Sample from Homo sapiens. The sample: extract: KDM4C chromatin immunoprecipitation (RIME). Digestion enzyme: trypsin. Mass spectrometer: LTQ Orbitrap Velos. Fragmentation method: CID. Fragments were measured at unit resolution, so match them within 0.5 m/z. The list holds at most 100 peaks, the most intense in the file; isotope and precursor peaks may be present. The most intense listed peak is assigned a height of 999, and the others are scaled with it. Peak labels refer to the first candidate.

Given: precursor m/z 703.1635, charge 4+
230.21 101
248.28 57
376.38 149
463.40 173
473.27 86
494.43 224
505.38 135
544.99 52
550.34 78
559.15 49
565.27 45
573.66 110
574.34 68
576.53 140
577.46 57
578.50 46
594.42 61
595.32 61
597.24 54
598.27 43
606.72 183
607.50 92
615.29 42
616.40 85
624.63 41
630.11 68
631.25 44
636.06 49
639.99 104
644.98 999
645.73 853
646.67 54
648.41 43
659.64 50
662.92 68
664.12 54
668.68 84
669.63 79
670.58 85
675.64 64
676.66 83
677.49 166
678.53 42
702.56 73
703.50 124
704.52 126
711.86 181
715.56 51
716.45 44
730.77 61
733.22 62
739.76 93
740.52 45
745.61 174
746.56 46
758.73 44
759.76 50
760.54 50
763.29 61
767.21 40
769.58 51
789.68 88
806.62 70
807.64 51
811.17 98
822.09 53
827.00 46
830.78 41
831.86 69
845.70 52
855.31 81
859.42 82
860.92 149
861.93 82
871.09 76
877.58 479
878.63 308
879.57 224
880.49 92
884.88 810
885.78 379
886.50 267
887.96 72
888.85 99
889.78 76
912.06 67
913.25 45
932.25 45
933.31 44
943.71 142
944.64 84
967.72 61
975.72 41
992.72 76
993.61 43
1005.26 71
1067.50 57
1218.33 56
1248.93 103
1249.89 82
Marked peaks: y1 (376.38); b5++ (494.43); y2 (505.38); y3 (576.53); y3 isotope (577.46); y15+++ (670.58); y4 (677.49); y4 isotope (678.53); b14+++ (711.86); b15+++ (745.61); y16+++ (789.68); y5 (806.62); y11++ (811.17); y6 (877.58); y6 isotope (878.63); y13++ (912.06); y7 (992.72); y7 isotope (993.61); y15++ (1005.26)
Candidate: (+229.16)-TLK(+229.16)GETTTK(+229.16)AVDAETAEK(+229.16) [very strong, 99%]
Elemental formula: C111[13C]16H217N25[15N]4O40
Intensity explained: 23%
From protein: Immunoglobulin G-binding protein G (spg, P06654)
Organism: Streptococcus sp.
Measured neutral mass: 2808.625 Da